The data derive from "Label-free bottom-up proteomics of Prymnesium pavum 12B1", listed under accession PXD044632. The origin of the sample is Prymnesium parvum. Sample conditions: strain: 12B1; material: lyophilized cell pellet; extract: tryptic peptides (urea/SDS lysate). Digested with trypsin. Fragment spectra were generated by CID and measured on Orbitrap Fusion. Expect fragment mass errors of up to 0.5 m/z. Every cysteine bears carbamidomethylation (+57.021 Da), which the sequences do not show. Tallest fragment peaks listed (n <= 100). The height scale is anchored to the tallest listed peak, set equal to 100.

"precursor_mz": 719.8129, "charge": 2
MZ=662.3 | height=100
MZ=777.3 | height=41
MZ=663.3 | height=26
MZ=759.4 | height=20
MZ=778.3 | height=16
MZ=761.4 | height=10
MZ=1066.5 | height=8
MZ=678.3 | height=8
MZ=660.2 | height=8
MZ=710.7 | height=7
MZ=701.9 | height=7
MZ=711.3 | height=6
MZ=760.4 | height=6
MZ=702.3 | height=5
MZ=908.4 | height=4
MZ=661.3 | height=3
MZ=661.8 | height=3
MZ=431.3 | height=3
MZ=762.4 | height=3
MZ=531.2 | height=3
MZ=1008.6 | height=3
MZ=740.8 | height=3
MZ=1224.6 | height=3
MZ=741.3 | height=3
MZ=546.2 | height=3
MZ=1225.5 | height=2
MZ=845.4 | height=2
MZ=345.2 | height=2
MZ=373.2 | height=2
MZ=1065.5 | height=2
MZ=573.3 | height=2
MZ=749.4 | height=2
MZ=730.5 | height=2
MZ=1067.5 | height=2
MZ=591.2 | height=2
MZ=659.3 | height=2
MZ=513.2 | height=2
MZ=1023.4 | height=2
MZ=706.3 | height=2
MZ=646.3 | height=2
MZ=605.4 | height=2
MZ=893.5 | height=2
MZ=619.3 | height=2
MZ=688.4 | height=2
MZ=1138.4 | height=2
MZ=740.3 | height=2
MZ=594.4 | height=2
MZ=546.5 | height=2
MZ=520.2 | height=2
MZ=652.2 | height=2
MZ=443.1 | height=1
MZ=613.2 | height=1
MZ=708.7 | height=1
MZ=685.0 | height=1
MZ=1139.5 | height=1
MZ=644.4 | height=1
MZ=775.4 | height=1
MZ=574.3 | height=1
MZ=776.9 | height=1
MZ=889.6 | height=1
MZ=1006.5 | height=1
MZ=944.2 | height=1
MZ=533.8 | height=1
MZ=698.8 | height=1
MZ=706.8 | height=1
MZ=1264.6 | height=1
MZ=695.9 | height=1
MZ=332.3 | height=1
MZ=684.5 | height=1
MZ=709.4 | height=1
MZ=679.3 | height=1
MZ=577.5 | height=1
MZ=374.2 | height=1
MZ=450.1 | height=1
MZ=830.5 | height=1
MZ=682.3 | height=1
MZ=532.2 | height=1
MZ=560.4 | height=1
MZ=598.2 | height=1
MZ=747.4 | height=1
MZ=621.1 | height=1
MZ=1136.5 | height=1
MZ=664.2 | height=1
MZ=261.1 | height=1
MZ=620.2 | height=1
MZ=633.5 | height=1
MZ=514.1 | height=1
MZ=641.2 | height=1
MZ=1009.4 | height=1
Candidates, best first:
1) SAAADDFVPDM(ox)QR	confident, 98%
Mods: oxidation on M11
Calculated mass: 1437.6194 Da
Error: -5.7 ppm
Bond coverage: 3 of 12
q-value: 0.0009
Measured neutral mass: 1437.611 Da
Peptide ends: one end was not made by the enzyme
Stretches of unproven order: S1-D6, P9-R13
Peak labels: 662.3: y5, 777.3: b8, 663.3: y5 iso1, 759.4: b8-H2O, 778.3: b8 iso1, 761.4: y6, 678.3: b7, 660.2: b7-H2O, 710.7: prec-H2O++, 760.4: b8-H2O iso1, 908.4: y7, 762.4: y6 iso1, 531.2: b6, 749.4: a8, 679.3: b7 iso1, 532.2: b6 iso1